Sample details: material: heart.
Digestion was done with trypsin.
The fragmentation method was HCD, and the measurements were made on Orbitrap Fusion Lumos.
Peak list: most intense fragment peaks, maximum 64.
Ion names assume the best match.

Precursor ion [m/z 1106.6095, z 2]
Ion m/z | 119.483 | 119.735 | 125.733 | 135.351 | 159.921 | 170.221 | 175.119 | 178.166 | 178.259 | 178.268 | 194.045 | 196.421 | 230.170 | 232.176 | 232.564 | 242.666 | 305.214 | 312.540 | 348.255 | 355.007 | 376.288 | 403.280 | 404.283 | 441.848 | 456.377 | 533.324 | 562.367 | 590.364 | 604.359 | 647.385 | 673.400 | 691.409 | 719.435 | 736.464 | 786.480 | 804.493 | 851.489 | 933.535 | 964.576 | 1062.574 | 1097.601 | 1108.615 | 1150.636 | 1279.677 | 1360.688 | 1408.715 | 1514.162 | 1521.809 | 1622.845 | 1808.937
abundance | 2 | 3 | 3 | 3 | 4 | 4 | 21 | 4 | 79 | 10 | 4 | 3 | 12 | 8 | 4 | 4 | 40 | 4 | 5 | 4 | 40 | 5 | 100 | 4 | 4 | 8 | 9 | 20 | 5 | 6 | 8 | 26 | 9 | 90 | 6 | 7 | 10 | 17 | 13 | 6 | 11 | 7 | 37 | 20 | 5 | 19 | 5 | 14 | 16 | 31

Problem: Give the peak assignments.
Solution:
175.12  y1
736.46  y3
851.49  y4
964.58  y5
1150.64  y7
1279.68  y8
1408.72  y9
1521.81  y10
1622.85  y11
1808.94  y12
404.28  b1
590.36  b2
691.41  b3
804.49  b4
933.54  b5
1062.57  b6
719.44  y3-NH3
673.40  b3-H2O
786.48  b4-H2O
376.29  a1
562.37  a2
1097.60  prec-H2O 2+
305.21  cleaved tag

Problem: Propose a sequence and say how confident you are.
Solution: [+304.2071]-VWTIEEGELDK[+304.2071]ER (confident, 99%)

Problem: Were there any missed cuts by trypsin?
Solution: Number missed: 1, directly after K11.

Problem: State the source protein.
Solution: Titin (Ttn, A2ASS6), residues 16926 to 16938.